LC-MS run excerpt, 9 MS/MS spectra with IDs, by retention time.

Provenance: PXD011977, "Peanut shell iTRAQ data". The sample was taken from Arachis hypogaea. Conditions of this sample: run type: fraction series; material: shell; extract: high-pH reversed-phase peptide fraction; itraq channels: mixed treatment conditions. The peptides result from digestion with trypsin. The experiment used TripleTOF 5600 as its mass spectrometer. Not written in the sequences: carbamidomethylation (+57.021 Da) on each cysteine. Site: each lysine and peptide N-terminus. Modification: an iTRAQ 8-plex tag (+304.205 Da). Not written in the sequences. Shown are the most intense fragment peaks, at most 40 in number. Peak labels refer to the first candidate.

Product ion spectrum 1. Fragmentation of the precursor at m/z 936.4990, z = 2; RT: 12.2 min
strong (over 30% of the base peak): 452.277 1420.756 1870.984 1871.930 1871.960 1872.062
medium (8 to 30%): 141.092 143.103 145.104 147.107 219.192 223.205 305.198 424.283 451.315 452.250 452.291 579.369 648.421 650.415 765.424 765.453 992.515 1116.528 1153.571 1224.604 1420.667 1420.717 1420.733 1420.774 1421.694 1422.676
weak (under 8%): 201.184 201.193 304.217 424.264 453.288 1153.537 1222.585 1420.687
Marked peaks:
y1 451.315
y2 579.369
y3 650.415
y4 765.453
y8 1153.571
y9 1224.604
y11 1420.717
b1 452.277
b9 1222.585
b11 1421.694
a1 424.283
ID: FPVAGSEDDAQK (very strong)
Modifications: only the fixed ones; Calculated monoisotopic mass: 1870.9886 Da; Explained intensity: 28%; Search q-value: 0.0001; Species: Arachis hypogaea

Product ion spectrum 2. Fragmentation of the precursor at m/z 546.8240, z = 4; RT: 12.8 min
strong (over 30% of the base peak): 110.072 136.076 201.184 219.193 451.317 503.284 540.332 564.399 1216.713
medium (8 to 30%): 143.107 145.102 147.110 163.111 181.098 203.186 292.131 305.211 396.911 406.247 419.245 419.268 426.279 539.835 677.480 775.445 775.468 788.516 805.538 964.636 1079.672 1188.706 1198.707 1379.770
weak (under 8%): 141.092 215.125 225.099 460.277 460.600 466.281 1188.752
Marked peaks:
y1 451.317
y2 564.399
y3 677.480
y4 805.538
b1 419.245
b2(2+) 426.279
b3 964.636
b4 1079.672
b4(2+) 540.332
b5 1216.713
b5(3+) 406.247
b6 1379.770
b6(3+) 460.600
b7(3+) 503.284
y4-NH3 788.516
b5-H2O 1198.707
imm. H 110.072
imm. Y 136.076
whole tag 305.211
ID: NKLDHYQILK (very strong)
Modifications: only the fixed ones; Calculated monoisotopic mass: 2183.3195 Da; Explained intensity: 66%; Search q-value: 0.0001

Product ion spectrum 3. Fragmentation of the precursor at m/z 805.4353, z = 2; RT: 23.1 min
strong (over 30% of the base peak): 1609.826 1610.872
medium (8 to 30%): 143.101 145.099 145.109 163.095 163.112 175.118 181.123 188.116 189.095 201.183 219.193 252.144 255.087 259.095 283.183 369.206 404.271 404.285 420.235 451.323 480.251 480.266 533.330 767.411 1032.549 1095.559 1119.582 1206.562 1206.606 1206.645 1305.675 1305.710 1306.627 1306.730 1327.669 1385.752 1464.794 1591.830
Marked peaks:
y1 175.118
y4 480.251
y9 1032.549
y10 1119.582
y11 1206.606
b1 404.285
ID: VSSVQPLDSAFR (strong)
Modifications: only the fixed ones; Calculated monoisotopic mass: 1608.8778 Da; Explained intensity: 13%; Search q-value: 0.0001

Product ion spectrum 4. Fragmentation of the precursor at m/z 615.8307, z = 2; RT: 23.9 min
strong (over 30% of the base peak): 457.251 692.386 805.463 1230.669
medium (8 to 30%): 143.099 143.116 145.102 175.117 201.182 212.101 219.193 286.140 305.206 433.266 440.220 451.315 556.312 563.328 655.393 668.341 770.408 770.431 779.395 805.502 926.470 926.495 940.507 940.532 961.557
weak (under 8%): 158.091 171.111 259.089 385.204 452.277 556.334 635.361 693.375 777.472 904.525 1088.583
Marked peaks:
y1 175.117
y5 563.328
y7 779.395
b1 452.277
y1-NH3 158.091
ID: FTDFAAVR (strong)
Modifications: only the fixed ones; Calculated monoisotopic mass: 1229.6711 Da; Explained intensity: 11%; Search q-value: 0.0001

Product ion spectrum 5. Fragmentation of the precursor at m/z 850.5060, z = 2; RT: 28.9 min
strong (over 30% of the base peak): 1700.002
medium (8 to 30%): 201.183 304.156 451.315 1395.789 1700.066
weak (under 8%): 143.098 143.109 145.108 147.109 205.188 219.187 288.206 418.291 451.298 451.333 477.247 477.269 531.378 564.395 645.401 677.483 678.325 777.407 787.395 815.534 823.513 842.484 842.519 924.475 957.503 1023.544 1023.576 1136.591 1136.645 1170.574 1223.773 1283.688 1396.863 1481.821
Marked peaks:
y1 451.315
y2 564.395
y3 677.483
y9 1223.773
b2 477.269
b5 678.325
b6 777.407
b7 924.475
b8 1023.544
b9 1136.645
ID: GDGGSVFVLIK (very strong)
Modifications: only the fixed ones; Calculated monoisotopic mass: 1699.0130 Da; Explained intensity: 16%; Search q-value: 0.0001; Species: Arachis hypogaea

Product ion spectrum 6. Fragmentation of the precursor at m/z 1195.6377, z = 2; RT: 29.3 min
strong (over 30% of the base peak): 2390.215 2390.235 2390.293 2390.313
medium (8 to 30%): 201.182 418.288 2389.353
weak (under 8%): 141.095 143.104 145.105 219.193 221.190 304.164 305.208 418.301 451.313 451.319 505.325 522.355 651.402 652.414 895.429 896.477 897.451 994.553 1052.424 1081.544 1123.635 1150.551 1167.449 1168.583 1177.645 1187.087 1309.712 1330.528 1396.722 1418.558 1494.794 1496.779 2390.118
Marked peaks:
y1 451.319
y2 522.355
y3 651.402
y6 994.553
y7 1123.635
y9 1309.712
y11 1494.794
b1 418.301
b2 505.325
b5 896.477
b7 1081.544
b8 1168.583
b8-H2O 1150.551
ID: ISFDEGQSVETLEEAK (strong)
Modifications: only the fixed ones; Calculated monoisotopic mass: 2389.2474 Da; Explained intensity: 14%; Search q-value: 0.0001

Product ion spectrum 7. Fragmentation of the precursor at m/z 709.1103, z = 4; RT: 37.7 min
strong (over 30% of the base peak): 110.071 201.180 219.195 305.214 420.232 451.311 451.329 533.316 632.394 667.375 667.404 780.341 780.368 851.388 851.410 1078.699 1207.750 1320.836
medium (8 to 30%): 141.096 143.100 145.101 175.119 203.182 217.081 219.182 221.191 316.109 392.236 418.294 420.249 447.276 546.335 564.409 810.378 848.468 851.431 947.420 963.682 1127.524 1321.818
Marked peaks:
y1 451.311
y2 564.409
b5 780.368
b6 851.410
b8 1127.524
whole tag 305.214
ID: SSDGEAFEVDEAVALESQTIK (strong)
Modifications: only the fixed ones; Calculated monoisotopic mass: 2832.4490 Da; Explained intensity: 20%; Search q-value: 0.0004

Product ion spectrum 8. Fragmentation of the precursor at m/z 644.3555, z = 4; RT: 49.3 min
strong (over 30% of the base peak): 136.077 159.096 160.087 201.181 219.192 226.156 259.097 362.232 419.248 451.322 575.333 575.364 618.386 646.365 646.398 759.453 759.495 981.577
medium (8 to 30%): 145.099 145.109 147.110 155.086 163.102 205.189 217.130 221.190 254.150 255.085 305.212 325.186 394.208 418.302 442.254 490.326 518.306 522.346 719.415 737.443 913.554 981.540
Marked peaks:
y1 451.322
y2 522.346
y4 737.443
y6 981.577
b1 362.232
b2 419.248
b6 759.453
b8 913.554
y3-H2O 618.386
a3 490.326
int(PGV) 254.150
int(PGVA) 325.186
imm. Y 136.077
whole tag 305.212
ID: GGVGAIPGVASFYIPFTNAK (strong)
Modifications: only the fixed ones; Calculated monoisotopic mass: 2573.4467 Da; Explained intensity: 36%; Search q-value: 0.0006

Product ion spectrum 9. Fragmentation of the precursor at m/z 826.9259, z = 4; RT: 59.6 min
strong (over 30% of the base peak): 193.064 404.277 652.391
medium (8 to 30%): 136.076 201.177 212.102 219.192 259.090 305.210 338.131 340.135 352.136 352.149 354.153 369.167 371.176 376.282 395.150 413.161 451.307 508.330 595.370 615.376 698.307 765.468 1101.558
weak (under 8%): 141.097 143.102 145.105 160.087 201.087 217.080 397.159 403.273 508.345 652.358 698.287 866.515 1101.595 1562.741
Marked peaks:
y1 451.307
y2 508.345
y3 595.370
y4 652.391
y5 765.468
y6 866.515
b1 404.277
b3 615.376
b7 1101.558
b11 1562.741
a1 376.282
int(PNLEED) 698.287
imm. Y 136.076
whole tag 305.210
ID: VPNLEEDFGQEAAEYLSELTLGSGK (strong)
Modifications: only the fixed ones; Calculated monoisotopic mass: 3303.6972 Da; Explained intensity: 45%; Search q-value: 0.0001